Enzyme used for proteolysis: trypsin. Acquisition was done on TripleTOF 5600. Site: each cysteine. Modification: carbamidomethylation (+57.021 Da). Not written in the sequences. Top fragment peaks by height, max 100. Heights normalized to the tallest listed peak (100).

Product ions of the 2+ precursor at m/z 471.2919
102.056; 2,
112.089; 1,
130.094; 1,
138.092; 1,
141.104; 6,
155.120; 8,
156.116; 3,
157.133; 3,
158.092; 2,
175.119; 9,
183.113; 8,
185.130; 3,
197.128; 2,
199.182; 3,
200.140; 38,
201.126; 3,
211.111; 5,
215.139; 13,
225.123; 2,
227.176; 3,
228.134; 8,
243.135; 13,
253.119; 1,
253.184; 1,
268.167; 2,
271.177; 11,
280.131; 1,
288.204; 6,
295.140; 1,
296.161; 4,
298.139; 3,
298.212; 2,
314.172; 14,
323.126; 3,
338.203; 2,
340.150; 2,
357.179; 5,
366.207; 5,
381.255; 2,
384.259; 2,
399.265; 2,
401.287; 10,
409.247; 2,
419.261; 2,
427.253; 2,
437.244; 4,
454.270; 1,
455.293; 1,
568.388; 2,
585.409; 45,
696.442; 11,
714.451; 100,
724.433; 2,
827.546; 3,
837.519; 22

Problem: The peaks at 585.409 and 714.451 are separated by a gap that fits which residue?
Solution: For a gap of 129.042, the match is glutamate (E), with residue mass 129.043.

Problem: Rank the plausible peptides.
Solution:
- NIELAIIR (prob. 0.99)

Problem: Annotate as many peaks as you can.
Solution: imm. E = 102.056; imm. R-NH3 = 112.089; int LA-CO = 157.133; y1-NH3 = 158.092; y1 = 175.119; int LA = 185.130; int II-CO = 199.182; a2 = 200.140; b2-NH3 = 211.111; int IE-CO = 215.139; int IE-H2O = 225.123; int II = 227.176; b2 = 228.134; int IE = 243.135; y2-NH3 = 271.177; y2 = 288.204; int ELA-H2O = 296.161; int LAI = 298.212; int ELA = 314.172; b3-NH3 = 340.150; b3 = 357.179; y3-NH3 = 384.259; y3 = 401.287; y4-NH3 = 455.293; y5-NH3 = 568.388; y5 = 585.409; y6-H2O = 696.442; y6 = 714.451; y7 = 827.546

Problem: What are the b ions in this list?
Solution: b2 and b3.

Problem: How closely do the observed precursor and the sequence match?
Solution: The computed m/z is 471.2926; the error is therefore -1.4 ppm.

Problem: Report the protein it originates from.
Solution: Proteasome 20S subunit alpha 8 (PSMA8, G1SWI7), residues 306 to 313.